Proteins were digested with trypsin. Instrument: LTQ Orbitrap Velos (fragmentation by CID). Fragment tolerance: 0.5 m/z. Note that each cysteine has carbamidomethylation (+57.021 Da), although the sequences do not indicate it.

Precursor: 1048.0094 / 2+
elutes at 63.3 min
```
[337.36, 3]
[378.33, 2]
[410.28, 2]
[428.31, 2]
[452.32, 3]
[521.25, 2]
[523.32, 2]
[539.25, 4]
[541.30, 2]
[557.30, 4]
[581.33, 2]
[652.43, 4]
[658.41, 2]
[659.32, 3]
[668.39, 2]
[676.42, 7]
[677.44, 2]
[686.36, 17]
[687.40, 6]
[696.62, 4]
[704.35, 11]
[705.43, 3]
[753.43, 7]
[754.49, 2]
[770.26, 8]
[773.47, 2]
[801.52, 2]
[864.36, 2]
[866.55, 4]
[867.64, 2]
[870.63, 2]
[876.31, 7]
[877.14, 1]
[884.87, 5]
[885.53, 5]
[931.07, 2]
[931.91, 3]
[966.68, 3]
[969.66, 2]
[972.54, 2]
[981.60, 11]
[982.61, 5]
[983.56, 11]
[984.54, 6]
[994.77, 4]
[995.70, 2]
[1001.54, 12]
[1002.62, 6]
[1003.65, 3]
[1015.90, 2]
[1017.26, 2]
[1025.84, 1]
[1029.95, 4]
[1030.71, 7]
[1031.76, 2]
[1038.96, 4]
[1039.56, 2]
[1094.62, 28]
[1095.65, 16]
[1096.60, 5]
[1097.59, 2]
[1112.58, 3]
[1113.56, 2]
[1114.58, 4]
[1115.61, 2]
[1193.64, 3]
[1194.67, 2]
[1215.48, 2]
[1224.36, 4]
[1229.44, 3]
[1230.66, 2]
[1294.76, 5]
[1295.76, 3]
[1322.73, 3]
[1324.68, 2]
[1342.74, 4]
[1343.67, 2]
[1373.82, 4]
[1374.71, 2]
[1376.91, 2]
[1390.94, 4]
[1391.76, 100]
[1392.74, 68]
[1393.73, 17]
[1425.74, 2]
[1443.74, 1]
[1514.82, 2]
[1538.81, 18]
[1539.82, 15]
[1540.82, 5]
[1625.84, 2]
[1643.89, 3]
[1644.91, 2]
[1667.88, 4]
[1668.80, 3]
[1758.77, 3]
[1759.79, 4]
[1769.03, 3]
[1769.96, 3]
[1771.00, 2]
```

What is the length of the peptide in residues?
A total of 18 residues.

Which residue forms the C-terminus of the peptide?
Lysine, K.

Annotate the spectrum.
| m/z | ion |
|---|---|
| 337.36 | y3 |
| 452.32 | y4 |
| 539.25 | b4-H2O |
| 557.30 | b4 |
| 581.33 | y5 |
| 652.43 | y6 |
| 676.42 | a5 |
| 686.36 | b5-H2O |
| 687.40 | b5-H2O iso1 |
| 704.35 | b5 |
| 705.43 | b5 iso1 |
| 753.43 | y7 |
| 754.49 | y7 iso1 |
| 773.47 | a6 |
| 866.55 | y8 |
| 867.64 | y8 iso1 |
| 966.68 | y17++ |
| 981.60 | y9 |
| 982.61 | y9 iso1 |
| 983.56 | b8-H2O |
| 984.54 | b8-H2O iso1 |
| 1001.54 | b8 |
| 1002.62 | b8 iso1 |
| 1094.62 | y10 |
| 1095.65 | y10 iso1 |
| 1114.58 | b9 |
| 1115.61 | b9 iso1 |
| 1193.64 | y11 |
| 1194.67 | y11 iso1 |
| 1294.76 | y12 |
| 1295.76 | y12 iso1 |
| 1324.68 | b11-H2O |
| 1342.74 | b11 |
| 1343.67 | b11 iso1 |
| 1373.82 | y13-H2O |
| 1391.76 | y13 |
| 1392.74 | y13 iso1 |
| 1425.74 | b12-H2O |
| 1443.74 | b12 |
| 1514.82 | b13 |
| 1538.81 | y14 |
| 1539.82 | y14 iso1 |
| 1625.84 | b14-H2O |
| 1643.89 | b14 |
| 1644.91 | b14 iso1 |
| 1667.88 | y15 |
| 1668.80 | y15 iso1 |
| 1758.77 | b15 |
| 1769.03 | y16 |
| 1769.96 | y16 iso1 |

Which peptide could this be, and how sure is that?
YYTEFPTVLDITAEDPSK[Label:13C(6)]
Estimated probability: 99%
Next best: none

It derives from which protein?
Histone acetyltransferase type B catalytic subunit (HAT1, O14929), residues 263 to 280.